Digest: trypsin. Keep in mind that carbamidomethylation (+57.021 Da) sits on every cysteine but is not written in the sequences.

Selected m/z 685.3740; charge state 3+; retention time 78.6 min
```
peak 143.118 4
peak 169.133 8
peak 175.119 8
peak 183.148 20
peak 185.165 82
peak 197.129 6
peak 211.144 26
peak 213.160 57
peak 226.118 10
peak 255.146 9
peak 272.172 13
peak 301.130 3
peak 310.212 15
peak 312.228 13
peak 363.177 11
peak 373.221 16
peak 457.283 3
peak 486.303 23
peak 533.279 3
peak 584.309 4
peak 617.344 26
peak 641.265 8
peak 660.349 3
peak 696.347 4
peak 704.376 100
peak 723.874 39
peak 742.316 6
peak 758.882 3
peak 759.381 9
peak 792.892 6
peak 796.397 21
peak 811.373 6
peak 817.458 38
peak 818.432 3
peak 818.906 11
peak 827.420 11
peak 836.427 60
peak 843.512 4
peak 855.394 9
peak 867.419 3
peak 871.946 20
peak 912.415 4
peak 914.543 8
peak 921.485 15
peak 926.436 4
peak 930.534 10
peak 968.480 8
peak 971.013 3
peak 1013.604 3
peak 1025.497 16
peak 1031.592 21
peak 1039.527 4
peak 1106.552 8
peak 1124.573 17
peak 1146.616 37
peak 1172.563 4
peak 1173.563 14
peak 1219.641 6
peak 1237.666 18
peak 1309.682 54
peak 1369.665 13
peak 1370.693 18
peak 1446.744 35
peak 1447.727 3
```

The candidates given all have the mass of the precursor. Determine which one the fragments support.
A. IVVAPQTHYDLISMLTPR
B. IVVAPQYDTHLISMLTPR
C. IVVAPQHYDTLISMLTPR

C, namely IVVAPQHYDTLISMLTPR.

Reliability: 99%
Fragment assignments: {"y1": 175.12, "a2": 185.17, "b2": 213.16, "PQ internal": 226.12, "y2-NH3": 255.15, "y2": 272.17, "HY internal": 301.13, "b3": 312.23, "PQH internal": 363.18, "y3": 373.22, "y4": 486.30, "y5": 617.34, "PQHYD internal": 641.27, "y6": 704.38, "y12(2+)": 723.87, "PQHYDT internal": 742.32, "y7": 817.46, "y14-H2O(2+)": 827.42, "y14(2+)": 836.43, "y15(2+)": 871.95, "y16(2+)": 921.49, "y17(2+)": 971.01, "y9": 1031.59, "b10": 1124.57, "y10": 1146.62, "b11-H2O": 1219.64, "b11": 1237.67, "y11": 1309.68, "y12": 1446.74}
Likely co-fragmented peptide: GGIPLVFPVFGTAPDHAQTK/3 at m/z 684.70, with y7 796.40, y9 968.48, y10 1025.50, y11 1172.56